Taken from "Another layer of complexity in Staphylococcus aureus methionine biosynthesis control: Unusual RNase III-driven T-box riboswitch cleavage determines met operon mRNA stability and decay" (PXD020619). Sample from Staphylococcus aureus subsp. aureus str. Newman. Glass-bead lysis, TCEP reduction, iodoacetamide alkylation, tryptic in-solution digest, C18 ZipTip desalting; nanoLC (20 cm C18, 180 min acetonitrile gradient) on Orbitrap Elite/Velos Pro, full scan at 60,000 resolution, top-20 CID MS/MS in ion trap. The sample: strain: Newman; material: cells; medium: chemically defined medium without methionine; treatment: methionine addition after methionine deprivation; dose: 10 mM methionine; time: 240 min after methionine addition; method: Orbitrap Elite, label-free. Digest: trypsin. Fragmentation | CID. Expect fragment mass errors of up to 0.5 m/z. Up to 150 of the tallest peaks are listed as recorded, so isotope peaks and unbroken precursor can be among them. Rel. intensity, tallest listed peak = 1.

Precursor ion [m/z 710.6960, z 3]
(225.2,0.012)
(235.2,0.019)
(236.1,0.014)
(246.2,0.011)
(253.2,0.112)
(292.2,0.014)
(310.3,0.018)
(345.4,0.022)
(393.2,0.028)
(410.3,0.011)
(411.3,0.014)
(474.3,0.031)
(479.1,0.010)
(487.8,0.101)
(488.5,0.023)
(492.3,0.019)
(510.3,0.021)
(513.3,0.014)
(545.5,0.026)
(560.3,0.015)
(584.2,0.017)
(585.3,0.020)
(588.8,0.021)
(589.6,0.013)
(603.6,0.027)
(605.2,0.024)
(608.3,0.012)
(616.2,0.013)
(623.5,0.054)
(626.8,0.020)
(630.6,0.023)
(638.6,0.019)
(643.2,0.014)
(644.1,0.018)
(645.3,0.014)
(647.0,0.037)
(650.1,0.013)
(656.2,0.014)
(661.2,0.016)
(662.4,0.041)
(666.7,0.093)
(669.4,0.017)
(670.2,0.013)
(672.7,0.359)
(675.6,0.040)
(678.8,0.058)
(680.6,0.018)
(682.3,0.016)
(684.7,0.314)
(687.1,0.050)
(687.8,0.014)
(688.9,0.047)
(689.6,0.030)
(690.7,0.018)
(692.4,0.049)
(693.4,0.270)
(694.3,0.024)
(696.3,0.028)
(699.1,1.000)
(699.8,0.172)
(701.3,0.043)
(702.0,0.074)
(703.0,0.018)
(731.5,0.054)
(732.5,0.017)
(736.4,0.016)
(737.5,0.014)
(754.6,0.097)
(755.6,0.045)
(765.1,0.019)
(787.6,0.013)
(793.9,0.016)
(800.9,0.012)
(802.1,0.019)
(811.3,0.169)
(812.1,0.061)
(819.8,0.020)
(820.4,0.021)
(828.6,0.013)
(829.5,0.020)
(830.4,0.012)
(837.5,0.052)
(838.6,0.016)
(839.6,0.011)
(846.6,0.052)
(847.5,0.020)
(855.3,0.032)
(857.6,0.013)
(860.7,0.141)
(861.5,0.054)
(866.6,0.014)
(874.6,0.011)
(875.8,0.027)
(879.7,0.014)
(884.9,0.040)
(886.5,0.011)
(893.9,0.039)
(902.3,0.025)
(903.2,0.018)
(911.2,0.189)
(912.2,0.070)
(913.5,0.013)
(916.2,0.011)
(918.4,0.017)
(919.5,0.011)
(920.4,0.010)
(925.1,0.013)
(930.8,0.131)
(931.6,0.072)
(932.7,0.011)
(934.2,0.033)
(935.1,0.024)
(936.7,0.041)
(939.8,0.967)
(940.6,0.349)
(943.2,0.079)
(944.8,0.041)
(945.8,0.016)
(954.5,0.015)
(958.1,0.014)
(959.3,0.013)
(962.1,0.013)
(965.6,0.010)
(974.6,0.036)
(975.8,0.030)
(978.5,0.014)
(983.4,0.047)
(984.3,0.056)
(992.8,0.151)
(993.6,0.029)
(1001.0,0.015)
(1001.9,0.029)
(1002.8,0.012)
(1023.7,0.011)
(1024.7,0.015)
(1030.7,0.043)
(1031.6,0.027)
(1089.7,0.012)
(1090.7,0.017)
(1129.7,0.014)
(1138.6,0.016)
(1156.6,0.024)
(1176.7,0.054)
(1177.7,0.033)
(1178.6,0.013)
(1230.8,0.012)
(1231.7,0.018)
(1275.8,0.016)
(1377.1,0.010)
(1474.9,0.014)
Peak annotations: y3 +VVK 345.4, y4 +E 474.3, y6 +KE 731.5, y7 +D 846.6, y8 +K 974.6, y8^2+ 487.8, y9^2+ +D 545.5, y10 +S 1176.7, y12^2+ +TV 688.9, y13^2+ +M 754.6, y14^2+ +L 811.3, y15^2+ +V 860.7, y16^2+ +T 911.2, y17^2+ +G 939.8, y18^3+ +H 672.7, b2 +DH 253.2, b5 +GTV 510.3, b6 +L 623.5, b11 1156.6, b17^2+ 943.2, b18^2+ +V 992.8, y17-H2O^2+ 930.8, y18-H2O^3+ 666.7, b8-H2O 837.5, y6 13C 732.5, b8-H2O 13C 838.6, y7 13C 847.5, y10 13C 1177.7
Plausible peptides:
1) DHGTVLMTVSDKDKEEVVK	0.99
Precursor mass error: -0.6 ppm
Share of listed intensity explained: 40%
Bonds covered: 16 of 18
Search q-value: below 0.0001
Protein: Carbamoyl phosphate synthase large chain (carB, A6QGA4)
Measured neutral mass: 2129.066 Da